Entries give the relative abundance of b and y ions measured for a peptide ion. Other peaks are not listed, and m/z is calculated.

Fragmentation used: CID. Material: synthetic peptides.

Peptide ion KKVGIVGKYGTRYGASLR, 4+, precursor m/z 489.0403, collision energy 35
(175.119 1) y1
(176.129 1) b5³⁺
(207.147 1) b4²⁺
(209.151 1) b6³⁺
(228.159 1) b7³⁺
(252.150 1) y5²⁺
(257.197 1) b2
(263.689 1) b5²⁺
(270.857 1) b8³⁺
(288.203 1) y2
(308.507 1) y8³⁺
(313.223 1) b6²⁺
(325.211 1) b9³⁺
(327.514 1) y9³⁺
(333.682 1) y6²⁺
(344.218 1) b10³⁺
(356.266 1) b3
(375.235 1) y3
(381.868 2) y10³⁺
(405.782 5) b8²⁺
(411.733 1) y7²⁺
(413.287 1) b4
(424.567 5) y11³⁺
(429.935 1) b12³⁺
(443.574 7) y12³⁺
(446.272 1) y4
(462.257 2) y8²⁺
(476.597 6) y13³⁺
(487.313 1) b9²⁺
(490.767 1) y9²⁺
(503.294 1) y5
(503.296 1) b14³⁺
(514.291 2) y14³⁺
(526.371 2) b5
(533.298 12) y15³⁺
(555.986 1) b16³⁺
(566.321 55) y16³⁺
(566.348 55) b11²⁺
(572.299 45) y10²⁺
(593.681 1) b17³⁺
(609.020 100) y17³⁺
(625.440 2) b6
(636.346 4) y11²⁺
(644.398 1) b12²⁺
(664.857 12) y12²⁺
(666.357 3) y6
(682.461 2) b7
(714.391 7) y13²⁺
(770.933 1) y14²⁺
(789.959 1) b15²⁺
(799.444 3) y15²⁺
(810.556 1) b8
(822.458 1) y7
(833.475 1) b16²⁺
(848.978 3) y16²⁺
(980.527 1) y9

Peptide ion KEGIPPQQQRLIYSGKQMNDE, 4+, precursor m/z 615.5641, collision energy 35
(258.145 4) b2
(263.087 17) y2
(263.155 17) b5²⁺
(311.682 1) b6²⁺
(315.166 1) b3
(375.711 15) b7²⁺
(377.130 11) y3
(382.666 2) y6²⁺
(388.216 9) b10³⁺
(411.177 5) y7²⁺
(425.910 17) b11³⁺
(428.250 22) b4
(439.740 9) b8²⁺
(454.693 27) y8²⁺
(463.605 19) b12³⁺
(485.242 4) y12³⁺
(503.769 3) b9²⁺
(508.171 6) y4
(517.960 39) b13³⁺
(525.303 5) b5
(536.224 26) y9²⁺
(546.970 51) b14³⁺
(565.977 17) b15³⁺
(570.614 11) y14³⁺
(581.820 6) b10²⁺
(592.766 5) y10²⁺
(622.356 1) b6
(636.229 6) y5
(638.362 52) b11²⁺
(645.651 11) y16³⁺
(649.308 2) y11²⁺
(651.362 10) b17³⁺
(678.002 23) y17³⁺
(694.904 100) b12²⁺
(695.042 100) b18³⁺
(715.697 2) y18³⁺
(727.359 22) y12²⁺
(733.056 96) b19³⁺
(734.704 23) y19³⁺
(750.414 6) b7
(764.324 10) y6
(776.436 75) b13²⁺
(777.718 55) y20³⁺
(791.388 8) y13²⁺
(819.952 16) b14²⁺
(821.346 27) y7
(848.462 23) b15²⁺
(855.417 21) y14²⁺
(878.473 2) b8
(908.378 19) y8
(912.510 10) b16²⁺
(919.447 2) y15²⁺
(976.539 1) b17²⁺
(1006.532 1) b9
(1016.499 1) y17²⁺
(1071.441 11) y9
(1099.081 1) b19²⁺
(1101.552 2) y19²⁺
(1156.594 1) b20²⁺
(1162.633 1) b10
(1166.073 1) y20²⁺
(1184.525 1) y10
(1297.609 1) y11

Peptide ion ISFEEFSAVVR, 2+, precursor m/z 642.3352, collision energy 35
(201.123 5) b2
(266.166 1) y5²⁺
(274.187 22) y2
(339.700 1) y6²⁺
(348.192 2) b3
(373.256 26) y3
(404.222 1) y7²⁺
(444.293 35) y4
(468.743 1) y8²⁺
(477.234 18) b4
(531.325 66) y5
(542.277 97) y9²⁺
(585.793 8) y10²⁺
(606.277 24) b5
(678.393 100) y6
(753.345 17) b6
(807.436 95) y7
(840.377 6) b7
(911.415 12) b8
(936.479 55) y8
(1010.483 17) b9
(1083.547 53) y9
(1109.551 15) b10
(1170.579 22) y10

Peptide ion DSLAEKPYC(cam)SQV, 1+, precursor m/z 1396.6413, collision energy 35
(387.187 1) b4
(493.208 3) y4
(516.230 9) b5
(644.325 6) b6
(656.271 2) y5
(741.378 3) b7
(753.324 100) y6
(881.419 48) y7
(904.441 11) b8
(1010.461 19) y8
(1064.472 14) b9
(1081.498 20) y9
(1151.504 10) b10
(1194.582 10) y10
(1279.562 24) b11
(1281.614 80) y11

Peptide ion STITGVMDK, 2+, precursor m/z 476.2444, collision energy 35
(147.113 8) y1
(189.087 29) b2
(262.140 14) y2
(275.139 2) y5²⁺
(302.171 8) b3
(325.663 2) y6²⁺
(382.205 38) y7²⁺
(393.180 17) y3
(403.219 42) b4
(432.728 11) y8²⁺
(460.240 11) b5
(492.249 10) y4
(549.270 64) y5
(559.309 14) b6
(650.318 100) y6
(690.349 16) b7
(763.402 100) y7
(805.376 15) b8
(864.450 1) y8

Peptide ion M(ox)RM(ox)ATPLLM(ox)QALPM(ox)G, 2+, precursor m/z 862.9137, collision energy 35
(304.144 1) b2
(320.127 47) y3
(417.204 1) b7²⁺
(433.212 6) y4
(451.179 1) b3
(504.249 1) y5
(522.216 2) b4
(547.264 1) b9²⁺
(611.293 1) b10²⁺
(623.264 23) b5
(632.307 3) y6
(646.812 7) b11²⁺
(703.354 12) b12²⁺
(720.317 1) b6
(751.880 3) b13²⁺
(779.343 6) y7
(789.396 1) y14²⁺
(825.398 11) b14²⁺
(833.401 9) b7
(892.427 4) y8
(946.485 12) b8
(1005.511 1) y9
(1093.520 7) b9
(1102.563 26) y10
(1203.611 2) y11
(1221.579 4) b10
(1274.648 1) y12
(1292.616 11) b11
(1405.700 100) b12
(1421.684 1) y13
(1502.753 1) b13
(1577.785 1) y14

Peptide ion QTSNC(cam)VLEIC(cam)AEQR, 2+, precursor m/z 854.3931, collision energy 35
(303.178 9) y2
(317.146 1) b3
(431.188 2) b4
(432.220 9) y3
(453.211 1) y7²⁺
(503.257 18) y4
(559.287 1) y9²⁺
(591.219 1) b5
(639.302 2) y10²⁺
(663.288 100) y5
(690.288 6) b6
(739.840 7) y12²⁺
(776.372 54) y6
(790.364 7) y13²⁺
(803.372 6) b7
(905.415 59) y7
(932.414 6) b8
(1018.499 64) y8
(1045.498 18) b9
(1117.567 16) y9
(1205.529 3) b10
(1276.566 3) b11
(1277.598 11) y10
(1391.641 3) y11
(1405.609 3) b12
(1478.673 7) y12
(1533.667 2) b13
(1579.720 1) y13

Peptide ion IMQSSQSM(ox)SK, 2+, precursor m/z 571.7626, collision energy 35
(234.145 3) y2
(245.132 25) b2
(342.155 5) y6²⁺
(373.190 18) b3
(381.180 5) y3
(449.700 54) y8²⁺
(460.222 16) b4
(468.212 30) y4
(596.271 14) y5
(675.313 19) b6
(683.303 17) y6
(762.345 6) b7
(770.335 92) y7
(898.393 100) y8
(909.380 2) b8
(996.412 12) b9

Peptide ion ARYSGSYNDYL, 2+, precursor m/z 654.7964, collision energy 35
(228.146 2) b2
(268.135 1) b5²⁺
(295.165 16) y2
(391.209 3) b3
(393.182 5) b7²⁺
(410.192 2) y3
(450.204 1) b8²⁺
(478.241 5) b4
(507.717 24) b9²⁺
(524.235 9) y4
(535.262 4) b5
(589.249 100) b10²⁺
(619.278 1) y10²⁺
(622.294 6) b6
(687.298 4) y5
(774.330 1) y6
(785.358 15) b7
(831.352 4) y7
(899.401 11) b8
(918.384 3) y8
(1014.428 40) b9
(1081.447 4) y9
(1177.491 9) b10